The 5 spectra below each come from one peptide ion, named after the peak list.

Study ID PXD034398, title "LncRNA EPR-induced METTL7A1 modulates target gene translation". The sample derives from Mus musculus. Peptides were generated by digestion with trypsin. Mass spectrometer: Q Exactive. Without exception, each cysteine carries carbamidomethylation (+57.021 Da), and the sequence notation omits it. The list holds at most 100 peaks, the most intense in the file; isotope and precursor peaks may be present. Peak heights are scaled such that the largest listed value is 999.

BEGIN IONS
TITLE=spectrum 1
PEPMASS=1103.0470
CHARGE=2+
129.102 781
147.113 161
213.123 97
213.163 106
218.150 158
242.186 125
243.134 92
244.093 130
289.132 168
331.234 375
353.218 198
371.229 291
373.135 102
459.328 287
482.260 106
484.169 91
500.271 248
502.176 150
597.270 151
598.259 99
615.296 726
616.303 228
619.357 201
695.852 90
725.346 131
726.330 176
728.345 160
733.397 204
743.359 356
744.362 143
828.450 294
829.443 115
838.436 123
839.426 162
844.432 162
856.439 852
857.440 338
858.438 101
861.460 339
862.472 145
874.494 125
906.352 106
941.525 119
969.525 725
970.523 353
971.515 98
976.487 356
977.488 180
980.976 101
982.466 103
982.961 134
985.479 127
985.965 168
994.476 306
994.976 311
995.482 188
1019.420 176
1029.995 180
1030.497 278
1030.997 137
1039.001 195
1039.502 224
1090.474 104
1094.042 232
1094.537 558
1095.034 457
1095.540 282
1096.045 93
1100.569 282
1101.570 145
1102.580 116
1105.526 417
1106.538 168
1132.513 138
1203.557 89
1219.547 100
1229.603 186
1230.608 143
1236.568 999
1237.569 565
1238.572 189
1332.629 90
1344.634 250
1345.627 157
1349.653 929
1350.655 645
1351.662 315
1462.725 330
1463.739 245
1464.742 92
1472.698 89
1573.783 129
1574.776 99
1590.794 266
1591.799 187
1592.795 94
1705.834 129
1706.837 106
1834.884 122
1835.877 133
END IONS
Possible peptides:
- KLEEDQIIMEDQNCKLAK | 99%
Backbone bonds with an ion: 17 of 17
Order not fixed by the main ion series: none
Labelled peaks:
ion	m/z
y10	1236.568
y11	1349.653
b7	856.439
y1-H2O	129.102
b5	615.296
b8	969.525
y11 iso1	1350.655
y10 iso1	1237.569
prec-NH3^2+	1094.537
prec-NH3^2+ iso1	1095.034
y9	1105.526
y3	331.234
y8	976.487
b6	743.359
b8 iso1	970.523
y7	861.460
b7 iso1	857.440
y12	1462.725
y11 iso2	1351.662
b16^2+ iso1	994.976
b16^2+	994.476
a7	828.450
b3	371.229
y4	459.328
prec-NH3^2+ iso2	1095.540
b9	1100.569
y17-NH3^2+	1030.497
y13	1590.794
b11	1344.634
b4	500.271
y12 iso1	1463.739
prec-H2O^2+	1094.042
b5 iso1	616.303
y17^2+ iso1	1039.502
y6	733.397
y5	619.357
b3-H2O	353.218
y17^2+	1039.001
y10 iso2	1238.572
b16^2+ iso2	995.482
y13 iso1	1591.799
b10	1229.603
b17^2+	1029.995
y8 iso1	977.488
b6-NH3	726.330
y9 iso1	1106.538
b16-NH3^2+	985.965
int(CK)	289.132
y7-NH3	844.432
y1	147.113
b12-NH3^2+	728.345
y2	218.150
b11 iso1	1345.627
int(EEDQ)	502.176
b9 iso1	1101.570
b6 iso1	744.362
b10 iso1	1230.608
y17-NH3^2+ iso1	1030.997
y16^2+ iso1	982.961
y15 iso1	1835.877
b6-H2O	725.346
int(DQ)	244.093
y13-NH3	1573.783
y14	1705.834
b16-H2O^2+	985.479
b2	242.186
b7-H2O	838.436
y15	1834.884
a8	941.525
b9 iso2	1102.580
y14 iso1	1706.837
b4-H2O	482.260
y16^2+	982.466
int(EDQ)	373.135
b7 iso2	858.438
y10-NH3	1219.547
y13-NH3 iso1	1574.776
y13 iso2	1592.795
prec-NH3^2+ iso3	1096.045
int(LE)	243.134
y12 iso2	1464.742
y11-NH3	1332.629
b12	1472.698

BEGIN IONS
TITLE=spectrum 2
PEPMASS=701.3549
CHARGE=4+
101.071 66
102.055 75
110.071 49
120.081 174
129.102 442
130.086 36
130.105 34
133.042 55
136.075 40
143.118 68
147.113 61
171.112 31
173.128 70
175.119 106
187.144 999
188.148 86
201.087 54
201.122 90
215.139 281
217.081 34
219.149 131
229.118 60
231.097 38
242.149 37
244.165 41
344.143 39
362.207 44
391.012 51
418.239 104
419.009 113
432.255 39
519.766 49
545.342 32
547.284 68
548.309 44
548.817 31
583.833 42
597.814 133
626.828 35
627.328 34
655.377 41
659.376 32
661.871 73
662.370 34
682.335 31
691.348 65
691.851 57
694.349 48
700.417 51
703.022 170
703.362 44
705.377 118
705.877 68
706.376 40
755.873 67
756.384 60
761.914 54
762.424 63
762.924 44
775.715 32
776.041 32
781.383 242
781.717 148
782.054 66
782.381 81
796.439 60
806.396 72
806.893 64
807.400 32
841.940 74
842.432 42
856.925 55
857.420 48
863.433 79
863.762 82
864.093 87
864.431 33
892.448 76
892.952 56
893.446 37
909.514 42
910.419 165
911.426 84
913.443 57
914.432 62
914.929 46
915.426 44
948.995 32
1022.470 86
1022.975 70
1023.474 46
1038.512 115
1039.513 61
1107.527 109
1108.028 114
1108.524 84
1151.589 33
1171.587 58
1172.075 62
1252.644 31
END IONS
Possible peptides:
- TLFVKGLSEDTTEETLKESFEGSVR | 99%
Backbone bonds with an ion: 19 of 24
Order not fixed by the main ion series: T1-L2, G6-L7, S8-E9, G22-V24
Labelled peaks:
ion	m/z
a2	187.144
b2	215.139
y7	781.383
imm. F	120.081
y8	910.419
y9	1038.512
y20^2+ iso1	1108.028
y20^2+	1107.527
y1	175.119
y4	418.239
int(LS)	201.122
y23^3+ iso2	864.093
a2 iso1	188.148
y18^2+	1022.470
y8 iso1	911.426
y20^2+ iso2	1108.524
y23^3+ iso1	863.762
y7 iso1	782.381
y23^3+	863.433
imm. E	102.055
y14^2+	806.396
y18^2+ iso1	1022.975
int(LS-CO)	173.128
int(GL-CO)	143.118
y5	547.284
y13^2+	755.873
y12^2+	691.348
y14^2+ iso1	806.893
y16^2+	914.432
y9 iso1	1039.513
y21^2+	1171.587
y12^2+ iso1	691.851
y15^2+	856.925
y9^2+	519.766
y15^2+ iso1	857.420
y6	694.349
y16^2+ iso1	914.929
y18^2+ iso2	1023.474
y16^2+ iso2	915.426
b3	362.207
int(TE)	231.097
y11^2+	626.828
y11^2+ iso1	627.328
int(SE)	217.081
y10	1151.589
y23^3+ iso3	864.431
y14^2+ iso2	807.400
y11	1252.644
int(GL)	171.112
y12-H2O^2+	682.335

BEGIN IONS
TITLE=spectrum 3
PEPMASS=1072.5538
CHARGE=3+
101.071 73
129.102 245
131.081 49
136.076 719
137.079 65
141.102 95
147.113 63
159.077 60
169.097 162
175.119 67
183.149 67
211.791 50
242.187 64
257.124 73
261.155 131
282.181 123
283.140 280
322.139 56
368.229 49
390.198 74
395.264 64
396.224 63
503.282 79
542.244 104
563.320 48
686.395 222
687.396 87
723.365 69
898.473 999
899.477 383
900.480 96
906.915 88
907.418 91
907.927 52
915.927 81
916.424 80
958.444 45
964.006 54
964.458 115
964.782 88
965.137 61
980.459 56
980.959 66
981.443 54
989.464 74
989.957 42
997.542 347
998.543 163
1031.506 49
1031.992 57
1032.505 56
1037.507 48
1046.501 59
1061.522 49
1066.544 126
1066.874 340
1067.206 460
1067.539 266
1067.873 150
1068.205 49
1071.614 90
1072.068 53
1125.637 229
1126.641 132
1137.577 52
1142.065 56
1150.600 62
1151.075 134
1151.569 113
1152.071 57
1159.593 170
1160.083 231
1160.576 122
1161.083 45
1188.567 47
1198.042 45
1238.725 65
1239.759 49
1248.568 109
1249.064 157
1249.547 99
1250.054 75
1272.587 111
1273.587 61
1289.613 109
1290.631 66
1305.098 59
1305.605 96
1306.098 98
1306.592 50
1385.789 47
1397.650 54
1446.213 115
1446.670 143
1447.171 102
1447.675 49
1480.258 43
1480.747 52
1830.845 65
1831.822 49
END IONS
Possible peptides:
- QQSTGSDRLSQTPESLDFLKVPDQGVAGVR | 90%
Backbone bonds with an ion: 10 of 29
Order not fixed by the main ion series: S3-Q11, P13-D17, P22-D23, Q24-V29
Labelled peaks:
ion	m/z
y9	898.473
prec-NH3^3+ iso1	1067.206
y9 iso1	899.477
y10	997.542
prec-NH3^3+	1066.874
prec-NH3^3+ iso2	1067.539
y11	1125.637
y7	686.395
b21^2+	1159.593
y10 iso1	998.543
prec-NH3^3+ iso3	1067.873
b21-NH3^2+	1151.075
y11 iso1	1126.641
prec-H2O^3+	1066.544
b21-NH3^2+ iso1	1151.569
b12-NH3	1272.587
b12	1289.613
int(PESLD)	542.244
y9 iso2	900.480
b17-H2O^2+ iso1	907.418
b17-H2O^2+	906.915
y7 iso1	687.396
b17^2+	915.927
b17^2+ iso1	916.424
b18^2+	989.464
b2	257.124
a1	101.071
y1	175.119
b18-H2O^2+ iso1	980.959
b17	1830.845
y12	1238.725
int(LK)	242.187
b12-NH3 iso1	1273.587
int(TG)	159.077
b21-NH3^2+ iso2	1152.071
b18-H2O^2+	980.459
y18^2+	964.006
b17-H2O^2+ iso2	907.927
y28^2+ iso1	1480.747
int(TG-CO)	131.081
y11^2+	563.320
y13	1385.789
b11	1188.567
y28^2+	1480.258
b18^2+ iso1	989.957

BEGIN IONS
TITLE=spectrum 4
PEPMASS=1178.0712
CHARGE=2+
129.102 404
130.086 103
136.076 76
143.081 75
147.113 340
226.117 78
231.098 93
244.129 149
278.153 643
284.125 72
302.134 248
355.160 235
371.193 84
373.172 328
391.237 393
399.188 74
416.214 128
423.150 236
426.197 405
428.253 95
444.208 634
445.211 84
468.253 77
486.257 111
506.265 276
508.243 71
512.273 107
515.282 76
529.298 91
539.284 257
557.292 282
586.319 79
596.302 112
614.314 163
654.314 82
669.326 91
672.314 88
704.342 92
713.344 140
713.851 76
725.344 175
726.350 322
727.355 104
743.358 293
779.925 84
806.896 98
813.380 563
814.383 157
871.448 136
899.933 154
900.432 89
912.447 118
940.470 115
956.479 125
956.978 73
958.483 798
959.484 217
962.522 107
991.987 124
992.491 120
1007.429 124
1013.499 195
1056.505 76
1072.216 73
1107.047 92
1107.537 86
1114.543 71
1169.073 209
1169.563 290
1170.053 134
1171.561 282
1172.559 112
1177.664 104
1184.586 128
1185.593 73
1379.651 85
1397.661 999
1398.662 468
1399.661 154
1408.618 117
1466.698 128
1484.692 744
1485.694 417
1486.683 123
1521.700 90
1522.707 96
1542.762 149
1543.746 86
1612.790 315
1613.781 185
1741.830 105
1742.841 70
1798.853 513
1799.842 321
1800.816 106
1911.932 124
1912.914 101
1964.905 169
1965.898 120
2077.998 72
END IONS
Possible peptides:
- AATEALGEKSPEGTTVSGYDIMK | 99%
Backbone bonds with an ion: 20 of 22
Order not fixed by the main ion series: P11-E12
Labelled peaks:
ion	m/z
y13	1397.661
b10	958.483
y14	1484.692
y2	278.153
b5	444.208
y7	813.380
y17	1798.853
y13 iso1	1398.662
y14 iso1	1485.694
b5-H2O	426.197
y1-H2O	129.102
y3	391.237
y1	147.113
b4	373.172
y6	726.350
y17 iso1	1799.842
y15	1612.790
b8	743.358
b6	557.292
y11	1171.561
y4	506.265
b6-H2O	539.284
int(ATE)	302.134
int(SGYD)	423.150
b4-H2O	355.160
b10 iso1	959.484
prec-H2O^2+	1169.073
y9	1013.499
y15 iso1	1613.781
b8-H2O	725.344
b20	1964.905
b7	614.314
y7 iso1	814.383
y17^2+	899.933
y13 iso2	1399.661
b3	244.129
b16	1542.762
b15-H2O^2+	713.344
b9	871.448
b12	1184.586
a5	416.214
y18^2+	956.479
y19^2+	991.987
y18	1911.932
y19^2+ iso1	992.491
b20 iso1	1965.898
y8	912.447
b10-H2O	940.470
y11 iso1	1172.559
b7-H2O	596.302
y16	1741.830
y6 iso1	727.355
y1-NH3	130.086
y15^2+	806.896
int(LGEK)	428.253
int(TE)	231.098
a6	529.298
y5	669.326
y17^2+ iso1	900.432
y13-H2O	1379.651
int(EALG)	371.193
b5 iso1	445.211
a7	586.319
b3-H2O	226.117
y20^2+	1056.505
imm. Y	136.076
b15-H2O^2+ iso1	713.851
b2	143.081
y18^2+ iso1	956.978
b12 iso1	1185.593
int(PEG)	284.125
b21	2077.998
y10	1114.543
y16 iso1	1742.841

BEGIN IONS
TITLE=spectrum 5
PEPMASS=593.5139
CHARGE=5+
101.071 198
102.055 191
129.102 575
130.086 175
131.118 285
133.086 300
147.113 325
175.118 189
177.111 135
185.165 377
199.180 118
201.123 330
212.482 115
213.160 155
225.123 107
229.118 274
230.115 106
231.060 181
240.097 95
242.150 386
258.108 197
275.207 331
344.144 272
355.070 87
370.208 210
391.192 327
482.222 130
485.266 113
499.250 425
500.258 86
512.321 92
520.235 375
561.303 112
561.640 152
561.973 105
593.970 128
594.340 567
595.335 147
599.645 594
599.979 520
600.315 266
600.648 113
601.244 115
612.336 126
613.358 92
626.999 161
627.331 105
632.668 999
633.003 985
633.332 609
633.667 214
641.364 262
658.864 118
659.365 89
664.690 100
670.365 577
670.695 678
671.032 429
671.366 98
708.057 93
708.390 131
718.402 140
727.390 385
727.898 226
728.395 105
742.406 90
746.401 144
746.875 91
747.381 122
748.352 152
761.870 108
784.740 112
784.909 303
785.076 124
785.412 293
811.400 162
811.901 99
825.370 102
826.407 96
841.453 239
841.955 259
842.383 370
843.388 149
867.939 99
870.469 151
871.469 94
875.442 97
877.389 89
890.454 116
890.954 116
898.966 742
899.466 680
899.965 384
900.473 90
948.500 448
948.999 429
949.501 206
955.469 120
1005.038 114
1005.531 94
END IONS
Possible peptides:
- LQQELDDLLVDLDHQRQSVSNLEKK | 99%
Backbone bonds with an ion: 16 of 24
Order not fixed by the main ion series: L1-Q2, Q15-V19, S20-E23
Labelled peaks:
ion	m/z
y16^3+	632.668
y16^3+ iso1	633.003
y15^2+	898.966
y15^2+ iso1	899.466
y17^3+ iso1	670.695
y16^3+ iso2	633.332
y15^3+	599.645
y17^3+	670.365
y1-H2O	129.102
y15^3+ iso1	599.979
y16^2+	948.500
y17^3+ iso2	671.032
y16^2+ iso1	948.999
b4	499.250
b2	242.150
y12^2+	727.390
y15^2+ iso2	899.965
int(LV-CO)	185.165
b7	842.383
y2	275.207
int(LD-CO)	201.123
y1	147.113
y13^2+	784.909
y20^3+ iso2	785.412
int(LD)	229.118
int(LDD)	344.144
y15^3+ iso2	600.315
y14^2+ iso1	841.955
y14^2+	841.453
y12^2+ iso1	727.898
y16^3+ iso3	633.667
b3	370.208
y16^2+ iso2	949.501
imm. Q	101.071
int(QE)	258.108
imm. E	102.055
int(DD)	231.060
y1-NH3	130.086
int(LV)	213.160
y14^3+ iso1	561.640
b7 iso1	843.388
y19^3+	746.401
y6	718.402
y18^3+ iso1	708.390
b4-NH3	482.222
b5	612.336
y20^3+ iso1	785.076
b8	955.469
y11^2+	658.864
y15-NH3^2+ iso1	890.954
y15-NH3^2+	890.454
y17^2+	1005.038
y15^3+ iso3	600.648
y12^3+	485.266
y14^3+	561.303
y20^3+	784.740
b2-NH3	225.123
int(QE-CO)	230.115
y14^3+ iso2	561.973
y12^2+ iso2	728.395
b7-NH3	825.370
y17^3+ iso3	671.366
int(QE-H2O)	240.097
y18^3+	708.057
y5-H2O	613.358
y15^2+ iso3	900.473
y11^2+ iso1	659.365
int(QRQS)	500.258